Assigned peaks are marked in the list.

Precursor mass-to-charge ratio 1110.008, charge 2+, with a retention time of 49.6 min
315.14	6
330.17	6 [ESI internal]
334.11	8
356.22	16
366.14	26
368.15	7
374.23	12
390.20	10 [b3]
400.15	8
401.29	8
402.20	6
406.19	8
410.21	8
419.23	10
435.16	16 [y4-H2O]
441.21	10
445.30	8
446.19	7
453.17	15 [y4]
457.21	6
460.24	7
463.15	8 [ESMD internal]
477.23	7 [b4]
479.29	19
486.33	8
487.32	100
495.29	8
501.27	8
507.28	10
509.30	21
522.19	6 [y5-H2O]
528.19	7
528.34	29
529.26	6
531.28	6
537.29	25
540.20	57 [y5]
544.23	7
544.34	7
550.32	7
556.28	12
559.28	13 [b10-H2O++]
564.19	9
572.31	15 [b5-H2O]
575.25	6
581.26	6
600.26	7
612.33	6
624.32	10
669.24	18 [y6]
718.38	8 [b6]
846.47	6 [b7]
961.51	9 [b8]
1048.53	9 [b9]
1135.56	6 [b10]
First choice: IFESIQKDSSSTNLESMDTS
ID confidence: almost certain
Modifications: none | Molecular formula: C91H147N23O39S | Monoisotopic mass: 2217.9947 Da | Share of listed intensity explained: 31% | Bond coverage: 10 of 19 | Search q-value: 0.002 | Protein's organism: Camelus dromedarius | Residues the ladder does not order: I1-E3, I5-Q6, S11-L14, M17-S20

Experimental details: Sample species: Camelus dromedarius. Experimental condition: run type: fraction series; material: supraoptic nucleus; setting: winter; extract: aqueous 2,5-dihydroxybenzoic acid extract, C18 HPLC fraction. The workflow contained no protease digestion step. Data acquired on impact HD.